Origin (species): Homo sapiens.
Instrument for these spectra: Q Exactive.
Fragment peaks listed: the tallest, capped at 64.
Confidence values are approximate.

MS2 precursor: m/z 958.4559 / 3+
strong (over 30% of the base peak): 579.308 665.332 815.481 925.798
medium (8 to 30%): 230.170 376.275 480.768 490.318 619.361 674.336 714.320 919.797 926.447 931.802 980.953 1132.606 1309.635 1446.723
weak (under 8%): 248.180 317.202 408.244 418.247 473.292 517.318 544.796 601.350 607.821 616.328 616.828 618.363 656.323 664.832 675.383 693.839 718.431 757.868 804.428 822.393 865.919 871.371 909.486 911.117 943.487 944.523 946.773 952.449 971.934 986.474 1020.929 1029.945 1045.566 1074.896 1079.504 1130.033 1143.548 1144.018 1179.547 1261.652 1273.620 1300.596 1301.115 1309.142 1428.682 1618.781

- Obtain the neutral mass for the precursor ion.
  It is 2872.346 Da, since (m/z − 1.00728) × 3 gives that value.

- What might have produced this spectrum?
  [TMT6plex]-STVTGERQS[Phospho]GDGQESTEPVENK[TMT6plex]
Confidence: almost certain, 99%
Alternative assignments: none found

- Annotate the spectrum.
  * 376.28 = y1
* 490.32 = y2
* 619.36 = y3
* 718.43 = y4
* 815.48 = y5
* 408.24 = y5++
* 944.52 = y6
* 1045.57 = y7
* 1132.61 = y8
* 1261.65 = y9
* 1446.72 = y11
* 1618.78 = y13
* 317.20 = b1
* 418.25 = b2
* 517.32 = b3
* 618.36 = b4
* 675.38 = b5
* 804.43 = b6
* 480.77 = b7++
* 544.80 = b8++
* 714.32 = b11++
* 871.37 = b14++
* 1029.95 = b17++
* 473.29 = y2-NH3
* 601.35 = y3-H2O
* 986.47 = y16-H3PO4++
* 1079.50 = y18-H3PO4++
* 1130.03 = y19-H3PO4++
* 579.31 = b9-H3PO4++
* 607.82 = b10-H3PO4++
* 665.33 = b11-H3PO4++
* 693.84 = b12-H3PO4++
* 757.87 = b13-H3PO4++
* 822.39 = b14-H3PO4++
* 865.92 = b15-H3PO4++
* 980.95 = b17-H3PO4++
* 1020.93 = b17-H2O++
* 1143.55 = b20-H3PO4++
* 925.80 = parent-H3PO4+++
* 952.45 = parent-H2O+++
* 230.17 = tag ion

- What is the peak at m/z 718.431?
  m/z 718.431, ion y4, the last 4 residues (VENK), charge 1+.

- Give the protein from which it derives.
  Protein CASC3 (CASC3, O15234), residues 140 to 161.